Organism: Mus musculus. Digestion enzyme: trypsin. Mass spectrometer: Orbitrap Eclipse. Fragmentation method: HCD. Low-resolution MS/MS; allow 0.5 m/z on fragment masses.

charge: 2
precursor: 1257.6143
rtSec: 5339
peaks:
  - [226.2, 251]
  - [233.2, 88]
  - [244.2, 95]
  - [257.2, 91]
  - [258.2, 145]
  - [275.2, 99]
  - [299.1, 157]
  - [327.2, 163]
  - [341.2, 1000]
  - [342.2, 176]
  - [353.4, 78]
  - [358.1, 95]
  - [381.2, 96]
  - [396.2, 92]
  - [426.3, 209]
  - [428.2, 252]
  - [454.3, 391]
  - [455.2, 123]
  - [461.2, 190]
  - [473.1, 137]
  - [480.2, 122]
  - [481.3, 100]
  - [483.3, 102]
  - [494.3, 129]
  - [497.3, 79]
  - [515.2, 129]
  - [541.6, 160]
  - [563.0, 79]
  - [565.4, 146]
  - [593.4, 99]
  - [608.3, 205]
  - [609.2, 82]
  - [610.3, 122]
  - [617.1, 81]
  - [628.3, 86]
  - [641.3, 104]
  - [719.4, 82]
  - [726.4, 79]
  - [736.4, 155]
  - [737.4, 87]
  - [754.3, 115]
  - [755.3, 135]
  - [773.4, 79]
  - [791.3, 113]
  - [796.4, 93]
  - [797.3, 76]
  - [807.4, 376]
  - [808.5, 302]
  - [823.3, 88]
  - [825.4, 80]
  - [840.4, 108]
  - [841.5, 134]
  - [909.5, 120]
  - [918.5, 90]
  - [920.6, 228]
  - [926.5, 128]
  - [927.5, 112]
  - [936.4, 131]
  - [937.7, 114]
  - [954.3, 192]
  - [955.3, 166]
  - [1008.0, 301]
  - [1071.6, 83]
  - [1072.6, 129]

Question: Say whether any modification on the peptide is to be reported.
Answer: No, there is none to report.

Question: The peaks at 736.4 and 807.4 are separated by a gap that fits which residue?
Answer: That is a gap of 71.0, so it matches alanine (A) (residue mass 71.0).

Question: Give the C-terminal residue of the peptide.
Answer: Lysine, written K.

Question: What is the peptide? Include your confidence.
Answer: YYSSPQDLPYPDPAIAQFSVQK
Probability: 0.99

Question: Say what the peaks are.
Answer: 257.2 (y(2)-H2O) | 258.2 (y(2)-NH3) | 275.2 (y(2)) | 299.1 (a(2)) | 327.2 (b(2)) | 461.2 (y(4)) | 473.1 (a(4)) | 608.3 (y(5)) | 609.2 (y(5) iso1) | 719.4 (y(6)-NH3) | 726.4 (b(6)) | 736.4 (y(6)) | 737.4 (y(6) iso1) | 807.4 (y(7)) | 823.3 (b(7)-H2O) | 920.6 (y(8)) | 926.5 (a(8)) | 936.4 (b(8)-H2O) | 954.3 (b(8)) | 1008.0 (y(18)(2+))

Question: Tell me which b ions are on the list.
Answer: b2, b6 and b8.

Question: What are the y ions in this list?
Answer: y2, y4, y5, y6, y7, y8 and y18.